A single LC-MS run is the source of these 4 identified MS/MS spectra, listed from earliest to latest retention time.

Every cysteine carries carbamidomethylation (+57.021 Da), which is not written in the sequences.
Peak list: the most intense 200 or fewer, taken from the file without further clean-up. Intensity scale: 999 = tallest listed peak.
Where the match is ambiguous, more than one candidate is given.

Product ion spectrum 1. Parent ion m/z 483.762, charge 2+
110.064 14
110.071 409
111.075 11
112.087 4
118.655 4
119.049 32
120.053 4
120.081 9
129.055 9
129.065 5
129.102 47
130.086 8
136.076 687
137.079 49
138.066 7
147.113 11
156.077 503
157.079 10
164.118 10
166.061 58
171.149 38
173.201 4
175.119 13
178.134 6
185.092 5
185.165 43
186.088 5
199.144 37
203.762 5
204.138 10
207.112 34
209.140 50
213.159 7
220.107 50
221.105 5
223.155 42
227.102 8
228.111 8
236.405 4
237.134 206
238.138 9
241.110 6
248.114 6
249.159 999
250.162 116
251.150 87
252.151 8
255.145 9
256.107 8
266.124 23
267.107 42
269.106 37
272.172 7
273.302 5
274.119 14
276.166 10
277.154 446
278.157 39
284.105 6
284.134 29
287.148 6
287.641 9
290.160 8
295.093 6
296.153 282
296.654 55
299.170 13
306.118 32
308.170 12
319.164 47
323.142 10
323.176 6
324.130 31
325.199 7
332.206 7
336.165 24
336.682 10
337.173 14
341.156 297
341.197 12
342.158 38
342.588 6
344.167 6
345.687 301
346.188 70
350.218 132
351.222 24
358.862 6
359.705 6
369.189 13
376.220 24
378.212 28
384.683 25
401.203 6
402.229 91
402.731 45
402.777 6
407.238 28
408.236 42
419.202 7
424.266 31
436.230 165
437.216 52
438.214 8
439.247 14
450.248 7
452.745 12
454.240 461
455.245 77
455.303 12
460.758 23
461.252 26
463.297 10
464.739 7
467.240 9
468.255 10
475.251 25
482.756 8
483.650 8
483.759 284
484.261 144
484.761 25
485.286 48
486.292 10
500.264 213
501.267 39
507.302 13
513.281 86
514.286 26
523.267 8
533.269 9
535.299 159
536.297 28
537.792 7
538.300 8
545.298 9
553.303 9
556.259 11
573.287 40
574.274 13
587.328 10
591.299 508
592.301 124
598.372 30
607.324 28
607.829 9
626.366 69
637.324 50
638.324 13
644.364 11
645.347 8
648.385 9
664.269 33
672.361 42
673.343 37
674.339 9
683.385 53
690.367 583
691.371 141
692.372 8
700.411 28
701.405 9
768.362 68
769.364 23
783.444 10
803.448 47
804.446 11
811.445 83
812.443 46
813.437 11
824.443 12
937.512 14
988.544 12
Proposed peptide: YIVHLGQH
Confidence in the match: 99%
Matched peaks: 156.077 (y1) | 284.134 (y2) | 341.156 (y3) | 454.240 (y4) | 591.299 (y5) | 296.153 (y5^2) | 690.367 (y6) | 345.687 (y6^2) | 803.448 (y7) | 402.229 (y7^2) | 277.154 (b2) | 376.220 (b3) | 513.281 (b4) | 626.366 (b5) | 683.385 (b6) | 811.445 (b7) | 138.066 (y1-H2O) | 266.124 (y2-H2O) | 267.107 (y2-NH3) | 324.130 (y3-NH3) | 436.230 (y4-H2O) | 437.216 (y4-NH3) | 574.274 (y5-NH3) | 287.641 (y5-NH3^2) | 673.343 (y6-NH3) | 337.173 (y6-NH3^2) | 249.159 (a2) | 485.286 (a4) | 598.372 (a5) | 475.251 (precursor-NH3^2) | 483.759 (precursor^2) | 185.165 (internal-IV-CO) | 186.088 (internal-GQ) | 209.140 (internal-VH-CO) | 213.159 (internal-IV) | 223.155 (internal-HL-CO) | 237.134 (internal-VH) | 251.150 (internal-HL) | 299.170 (internal-LGQ) | 308.170 (internal-HLG) | 350.218 (internal-IVH) | 407.238 (internal-VHLG) | 110.071 (imm H) | 136.076 (imm Y) | 111.075 (imm H isotope) | 137.079 (imm Y isotope) | 157.079 (y1 isotope) | 238.138 (internal-VH isotope) | 250.162 (a2 isotope) | 252.151 (internal-HL isotope) | 278.157 (b2 isotope) | 296.654 (y5^2 isotope) | 342.158 (y3 isotope) | 346.188 (y6^2 isotope) | 351.222 (internal-IVH isotope) | 402.731 (y7^2 isotope) | 455.245 (y4 isotope) | 484.261 (precursor^2 isotope) | 484.761 (precursor^2 2nd isotope) | 486.292 (a4 isotope) | 514.286 (b4 isotope) | 592.301 (y5 isotope) | 691.371 (y6 isotope) | 692.372 (y6 2nd isotope) | 804.446 (y7 isotope) | 812.443 (b7 isotope)

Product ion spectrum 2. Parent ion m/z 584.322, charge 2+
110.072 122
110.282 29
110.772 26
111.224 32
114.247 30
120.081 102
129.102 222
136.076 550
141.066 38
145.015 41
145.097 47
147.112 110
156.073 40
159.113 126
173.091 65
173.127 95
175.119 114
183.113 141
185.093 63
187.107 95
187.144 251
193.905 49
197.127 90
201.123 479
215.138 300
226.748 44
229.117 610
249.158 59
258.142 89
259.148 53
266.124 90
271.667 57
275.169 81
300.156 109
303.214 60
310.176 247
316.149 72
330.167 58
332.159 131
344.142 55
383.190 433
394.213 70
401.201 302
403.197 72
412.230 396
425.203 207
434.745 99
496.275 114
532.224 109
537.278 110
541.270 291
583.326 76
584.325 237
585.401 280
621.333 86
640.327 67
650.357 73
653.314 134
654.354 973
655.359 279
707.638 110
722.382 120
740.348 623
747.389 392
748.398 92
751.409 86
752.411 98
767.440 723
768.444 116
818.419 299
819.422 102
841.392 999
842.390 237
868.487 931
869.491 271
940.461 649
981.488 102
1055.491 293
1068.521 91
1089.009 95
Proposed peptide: AN(deam)ITIIEHQK
Confidence in the match: 99%
Matched peaks: 147.112 (y1) | 275.169 (y2) | 412.230 (y3) | 541.270 (y4) | 654.354 (y5) | 767.440 (y6) | 868.487 (y7) | 434.745 (y7^2) | 300.156 (b3) | 401.201 (b4) | 129.102 (y1-H2O) | 258.142 (y2-NH3) | 383.190 (b4-H2O) | 496.275 (b5-H2O) | 584.325 (precursor^2) | 330.167 (internal-N(deam)IT) | 110.072 (imm H) | 655.359 (y5 isotope) | 768.444 (y6 isotope) | 869.491 (y7 isotope)

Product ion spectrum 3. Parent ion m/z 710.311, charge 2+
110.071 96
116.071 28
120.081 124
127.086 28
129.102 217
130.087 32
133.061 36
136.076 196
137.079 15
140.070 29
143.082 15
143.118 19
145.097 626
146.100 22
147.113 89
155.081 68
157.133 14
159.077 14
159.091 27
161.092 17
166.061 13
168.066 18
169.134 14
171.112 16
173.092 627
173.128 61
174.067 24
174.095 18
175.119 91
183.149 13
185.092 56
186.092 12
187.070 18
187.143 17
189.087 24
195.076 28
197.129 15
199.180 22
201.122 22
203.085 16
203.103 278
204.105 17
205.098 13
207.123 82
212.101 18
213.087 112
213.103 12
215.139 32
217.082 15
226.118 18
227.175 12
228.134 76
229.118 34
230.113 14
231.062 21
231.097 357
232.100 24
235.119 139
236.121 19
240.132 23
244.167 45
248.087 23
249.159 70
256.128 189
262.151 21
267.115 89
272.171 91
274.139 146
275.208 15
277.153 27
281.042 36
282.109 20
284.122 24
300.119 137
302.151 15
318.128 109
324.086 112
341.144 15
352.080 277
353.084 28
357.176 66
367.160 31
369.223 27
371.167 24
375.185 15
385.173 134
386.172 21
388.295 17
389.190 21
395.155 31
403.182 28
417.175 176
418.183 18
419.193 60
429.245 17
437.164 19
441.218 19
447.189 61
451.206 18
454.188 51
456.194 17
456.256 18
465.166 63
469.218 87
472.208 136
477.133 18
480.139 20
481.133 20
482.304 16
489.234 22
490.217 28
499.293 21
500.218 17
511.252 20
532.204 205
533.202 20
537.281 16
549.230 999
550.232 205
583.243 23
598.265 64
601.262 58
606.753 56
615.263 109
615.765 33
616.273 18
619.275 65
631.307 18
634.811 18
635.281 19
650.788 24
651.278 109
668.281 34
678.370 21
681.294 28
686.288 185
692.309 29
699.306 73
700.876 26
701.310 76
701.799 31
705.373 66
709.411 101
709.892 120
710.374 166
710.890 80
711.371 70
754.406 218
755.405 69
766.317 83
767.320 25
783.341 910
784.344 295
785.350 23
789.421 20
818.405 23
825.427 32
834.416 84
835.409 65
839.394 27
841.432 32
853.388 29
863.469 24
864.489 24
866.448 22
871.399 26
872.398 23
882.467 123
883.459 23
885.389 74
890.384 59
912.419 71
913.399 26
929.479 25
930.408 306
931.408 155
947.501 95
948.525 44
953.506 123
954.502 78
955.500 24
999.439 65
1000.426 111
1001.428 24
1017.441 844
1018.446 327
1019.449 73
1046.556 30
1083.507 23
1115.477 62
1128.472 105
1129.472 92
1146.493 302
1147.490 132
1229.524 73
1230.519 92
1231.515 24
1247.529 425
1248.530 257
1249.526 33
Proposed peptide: TATESFPHPGFN(deam)N
Confidence in the match: 90%
Could also be: TATESFPHPGFNN(deam) - 10%
Matched peaks for the leading candidate: 133.061 (y1) | 248.087 (y2) | 395.155 (y3) | 549.230 (y5) | 686.288 (y6) | 783.341 (y7) | 930.408 (y8) | 1017.441 (y9) | 1146.493 (y10) | 1247.529 (y11) | 173.092 (b2) | 274.139 (b3) | 403.182 (b4) | 490.217 (b5) | 871.399 (b8) | 231.062 (y2-NH3) | 532.204 (y5-NH3) | 766.317 (y7-NH3) | 999.439 (y9-H2O) | 500.218 (y9-H2O^2) | 1128.472 (y10-H2O) | 1229.524 (y11-H2O) | 615.263 (y11-H2O^2) | 650.788 (y12-H2O^2) | 651.278 (y12-NH3^2) | 155.081 (b2-H2O) | 256.128 (b3-H2O) | 385.173 (b4-H2O) | 472.208 (b5-H2O) | 619.275 (b6-H2O) | 853.388 (b8-H2O) | 635.281 (b12-H2O^2) | 145.097 (a2) | 375.185 (a4) | 701.310 (precursor-H2O^2) | 701.799 (precursor-NH3^2) | 189.087 (internal-ES-CO) | 203.103 (internal-TE-CO) | 205.098 (internal-GF) | 207.123 (internal-PH-CO) | 213.087 (internal-TE-H2O) | 217.082 (internal-ES) | 231.097 (internal-TE) | 235.119 (internal-PH) | 300.119 (internal-TES-H2O) | 302.151 (internal-PGF) | 318.128 (internal-TES) | 389.190 (internal-PHPG) | 417.175 (internal-PGFN(deam)) | 469.218 (internal-SFPH) | 110.071 (imm H) | 120.081 (imm F) | 146.100 (a2 isotope) | 174.095 (b2 isotope) | 204.105 (internal-TE-CO isotope) | 232.100 (internal-TE isotope) | 236.121 (internal-PH isotope) | 386.172 (b4-H2O isotope) | 550.232 (y5 isotope) | 615.765 (y11-H2O^2 isotope) | 767.320 (y7-NH3 isotope) | 784.344 (y7 isotope) | 785.350 (y7 2nd isotope) | 872.398 (b8 isotope) | 931.408 (y8 isotope) | 1018.446 (y9 isotope) | 1019.449 (y9 2nd isotope) | 1129.472 (y10-H2O isotope) | 1147.490 (y10 isotope) | 1230.519 (y11-H2O isotope) | 1231.515 (y11-H2O 2nd isotope) | 1248.530 (y11 isotope) | 1249.526 (y11 2nd isotope)

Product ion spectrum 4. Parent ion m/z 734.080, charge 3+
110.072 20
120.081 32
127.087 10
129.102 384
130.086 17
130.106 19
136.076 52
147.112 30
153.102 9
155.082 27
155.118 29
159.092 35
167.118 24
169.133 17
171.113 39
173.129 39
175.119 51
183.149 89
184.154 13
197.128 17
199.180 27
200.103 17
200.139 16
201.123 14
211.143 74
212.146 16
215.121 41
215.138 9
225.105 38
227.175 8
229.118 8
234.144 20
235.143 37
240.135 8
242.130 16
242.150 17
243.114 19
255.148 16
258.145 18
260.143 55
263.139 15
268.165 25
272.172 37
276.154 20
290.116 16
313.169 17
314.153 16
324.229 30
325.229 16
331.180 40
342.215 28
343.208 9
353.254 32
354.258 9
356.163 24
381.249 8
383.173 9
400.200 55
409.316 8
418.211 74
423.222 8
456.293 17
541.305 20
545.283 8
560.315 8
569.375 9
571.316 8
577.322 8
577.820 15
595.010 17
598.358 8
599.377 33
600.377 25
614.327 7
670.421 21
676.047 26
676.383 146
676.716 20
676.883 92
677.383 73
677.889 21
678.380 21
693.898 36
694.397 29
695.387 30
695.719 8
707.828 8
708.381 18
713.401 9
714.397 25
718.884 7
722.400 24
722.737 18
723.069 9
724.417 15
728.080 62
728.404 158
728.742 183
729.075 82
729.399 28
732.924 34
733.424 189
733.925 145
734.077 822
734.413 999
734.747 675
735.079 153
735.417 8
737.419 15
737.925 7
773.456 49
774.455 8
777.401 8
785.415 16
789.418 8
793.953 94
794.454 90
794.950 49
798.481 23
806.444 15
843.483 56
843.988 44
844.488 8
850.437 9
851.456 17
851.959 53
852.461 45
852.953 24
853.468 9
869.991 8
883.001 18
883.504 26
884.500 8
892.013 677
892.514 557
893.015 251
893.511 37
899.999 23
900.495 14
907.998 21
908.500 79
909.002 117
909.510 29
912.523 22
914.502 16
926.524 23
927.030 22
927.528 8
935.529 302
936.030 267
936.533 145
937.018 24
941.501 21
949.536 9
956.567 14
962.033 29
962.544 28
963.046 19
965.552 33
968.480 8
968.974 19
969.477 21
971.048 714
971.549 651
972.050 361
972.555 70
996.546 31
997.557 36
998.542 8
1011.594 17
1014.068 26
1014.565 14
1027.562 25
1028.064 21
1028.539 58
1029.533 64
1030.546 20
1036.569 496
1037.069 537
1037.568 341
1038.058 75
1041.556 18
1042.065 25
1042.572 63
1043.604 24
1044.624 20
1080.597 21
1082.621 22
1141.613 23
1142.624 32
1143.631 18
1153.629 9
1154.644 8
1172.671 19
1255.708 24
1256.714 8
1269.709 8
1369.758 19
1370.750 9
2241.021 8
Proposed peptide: KMASPVSITWAVRPLTLSSR
Confidence in the match: 99%
Matched peaks: 175.119 (y1) | 773.456 (y7) | 693.898 (y12^2) | 793.953 (y14^2) | 843.483 (y15^2) | 892.013 (y16^2) | 935.529 (y17^2) | 971.048 (y18^2) | 1036.569 (y19^2) | 260.143 (b2) | 331.180 (b3) | 418.211 (b4) | 614.327 (b6) | 714.397 (b13^2) | 869.991 (b16^2) | 926.524 (b17^2) | 912.523 (y8-NH3) | 1011.594 (y9-NH3) | 1082.621 (y10-NH3) | 1369.758 (y12-NH3) | 883.001 (y16-H2O^2) | 883.504 (y16-NH3^2) | 1027.562 (y19-H2O^2) | 242.130 (b2-H2O) | 243.114 (b2-NH3) | 313.169 (b3-H2O) | 314.153 (b3-NH3) | 400.200 (b4-H2O) | 728.080 (precursor-H2O^3) | 728.404 (precursor-NH3^3) | 734.077 (precursor^3) | 169.133 (internal-PV-CO) | 171.113 (internal-AV) | 173.129 (internal-SI-CO) | 183.149 (internal-PL-CO) | 197.128 (internal-PV) | 201.123 (internal-SI) | 211.143 (internal-PL) | 215.138 (internal-IT) | 290.116 (internal-MAS) | 159.092 (imm W) | 184.154 (internal-PL-CO isotope) | 212.146 (internal-PL isotope) | 694.397 (y12^2 isotope) | 728.742 (precursor-NH3^3 isotope) | 729.075 (precursor-NH3^3 2nd isotope) | 734.413 (precursor^3 isotope) | 734.747 (precursor^3 2nd isotope) | 735.079 (precursor^3 3rd isotope) | 774.455 (y7 isotope) | 794.454 (y14^2 isotope) | 794.950 (y14^2 2nd isotope) | 843.988 (y15^2 isotope) | 844.488 (y15^2 2nd isotope) | 892.514 (y16^2 isotope) | 893.015 (y16^2 2nd isotope) | 893.511 (y16^2 3rd isotope) | 927.030 (b17^2 isotope) | 927.528 (b17^2 2nd isotope) | 936.030 (y17^2 isotope) | 936.533 (y17^2 2nd isotope) | 971.549 (y18^2 isotope) | 972.050 (y18^2 2nd isotope) | 972.555 (y18^2 3rd isotope) | 1028.064 (y19-H2O^2 isotope) | 1037.069 (y19^2 isotope) | 1037.568 (y19^2 2nd isotope) | 1370.750 (y12-NH3 isotope)

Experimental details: The sample analysed here came from Homo sapiens. The spectra were recorded with HCD fragmentation.